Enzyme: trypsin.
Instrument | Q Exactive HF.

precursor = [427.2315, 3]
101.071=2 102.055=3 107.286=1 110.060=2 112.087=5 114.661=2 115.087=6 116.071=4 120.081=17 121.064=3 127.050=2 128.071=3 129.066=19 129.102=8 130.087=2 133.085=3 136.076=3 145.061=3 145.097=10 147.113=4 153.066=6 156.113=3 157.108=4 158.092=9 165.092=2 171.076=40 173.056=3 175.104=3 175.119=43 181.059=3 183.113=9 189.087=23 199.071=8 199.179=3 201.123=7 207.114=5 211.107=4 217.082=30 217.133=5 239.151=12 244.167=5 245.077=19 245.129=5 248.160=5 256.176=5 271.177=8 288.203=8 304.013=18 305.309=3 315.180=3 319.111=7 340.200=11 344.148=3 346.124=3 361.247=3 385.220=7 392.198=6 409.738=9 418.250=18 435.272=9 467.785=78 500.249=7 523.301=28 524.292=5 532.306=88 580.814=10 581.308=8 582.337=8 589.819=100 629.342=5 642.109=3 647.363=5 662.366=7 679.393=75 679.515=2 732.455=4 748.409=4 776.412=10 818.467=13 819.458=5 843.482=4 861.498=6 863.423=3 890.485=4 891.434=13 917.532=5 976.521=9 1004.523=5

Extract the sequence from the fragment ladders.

At charge 3+, a precursor m/z of 427.2315 gives a neutral mass of 1278.673 Da.

y ladder (C-terminus first), start = water + proton (19.018):
y1 175.119: +156.101 = R
y2 288.203: +113.084 = L/I
y3 435.272: +147.069 = F
y4 582.337: +147.065 = F
y5 679.393: +97.056 = P
What is left from the last y ion to MH+: 600.29 = residues left unassigned

Beginning at a proton (1.007), read the b ions from the N-terminus:
b2 217.082: +216.075 = possibly D + T, or E + S
b3 346.124: +129.042 = E

Between the cleavages of b 346.124 and y 679.393, by the precursor mass: 255.17 = possibly R + V

Sequence with mass gaps: (216.075 Da)E(255.17 Da)PFFLR. Mass does not tell L from I, so L stands for either.

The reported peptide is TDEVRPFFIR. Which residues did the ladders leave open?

- TD: calculated 216.075, observed 216.075
- VR: calculated 255.170, observed 255.17
Total: 1278.672 Da calculated, 1278.673 Da from the precursor.

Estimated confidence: near certain
Identified fragments:
mz,ion
102.055,imm. E
112.087,imm. R-NH3
120.081,imm. F
157.108,y1-H2O
158.092,y1-NH3
175.119,y1
189.087,a2
199.071,b2-H2O
217.082,b2
217.133,int(PF-CO)
245.077,int(DE)
245.129,int(PF)
256.176,int(VR)
271.177,y2-NH3
288.203,y2
340.200,y5++
344.148,int(DEV)
346.124,b3
385.220,int(EVR)
392.198,int(PFF)
409.738,y6-NH3++
418.250,y6++
435.272,y3
467.785,y7++
500.249,int(DEVR)
523.301,y8-H2O++
532.306,y8++
580.814,y9-H2O++
581.308,y9-NH3++
582.337,y4
589.819,y9++
662.366,y5-NH3
679.393,y5
818.467,y6-NH3
917.532,y7-NH3